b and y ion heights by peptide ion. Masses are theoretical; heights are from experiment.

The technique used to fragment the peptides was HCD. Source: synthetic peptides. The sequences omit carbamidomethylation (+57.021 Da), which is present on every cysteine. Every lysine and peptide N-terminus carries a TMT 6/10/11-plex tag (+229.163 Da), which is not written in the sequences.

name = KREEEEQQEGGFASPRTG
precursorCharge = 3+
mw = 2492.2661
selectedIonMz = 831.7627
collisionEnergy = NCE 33
m/z           Rel. Int. (%) Ion
-----------------------------------------
177.087       8             y2
372.268       9             b2^2+
430.241       27            y4
436.790       17            b3^2+
501.311       27            b4^2+
517.273       14            y5
565.832       44            b5^2+
588.310       11            y6
630.353       61            b6^2+
694.383       26            b7^2+
735.378       10            y7
758.412       49            b8^2+
792.400       20            y8
822.933       100           b9^2+
849.421       84            y9
851.444       24            b10^2+
879.955       30            b11^2+
953.489       30            b12^2+
978.464       24            y10
989.008       34            b13^2+
1032.524      67            b14^2+
1106.522      12            y11
1234.581      17            y12
$$$$

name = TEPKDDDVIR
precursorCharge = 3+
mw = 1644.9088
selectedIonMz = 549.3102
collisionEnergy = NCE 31
m/z           Rel. Int. (%) Ion
-----------------------------------------
175.119       37            y1
288.203       6             y2
331.218       4             b1
387.271       40            y3
457.789       4             b4^2+
460.260       16            b2
502.298       20            y4
515.303       28            b5^2+
545.309       1             y7^2+
572.816       36            b6^2+
593.835       31            y8^2+
617.325       16            y5
630.330       100           b7^2+
658.356       5             y9^2+
679.864       41            b8^2+
732.352       2             y6
736.406       37            b9^2+
$$$$

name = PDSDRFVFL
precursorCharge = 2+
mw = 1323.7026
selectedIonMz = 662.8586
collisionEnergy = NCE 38
m/z           Rel. Int. (%) Ion
-----------------------------------------
132.102       15            y1
279.170       50            y2
400.709       80            b5^2+
442.250       100           b2
474.243       27            b6^2+
523.777       39            b7^2+
529.282       15            b3
597.311       31            b8^2+
644.309       65            b4
681.408       67            y5
796.435       6             y6
883.467       78            y7
998.494       10            y8
$$$$

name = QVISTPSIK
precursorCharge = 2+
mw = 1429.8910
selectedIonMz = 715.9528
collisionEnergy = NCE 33
m/z           Rel. Int. (%) Ion
-----------------------------------------
358.229       90            b1
376.276       56            y1
457.297       79            b2
489.360       12            y2
570.381       52            b3
576.392       5             y3
657.413       31            b4
673.445       100           y4
758.461       39            b5
774.492       21            y5
861.524       43            y6
942.546       5             b7
974.608       28            y7
1055.630      7             b8
1073.677      20            y8
$$$$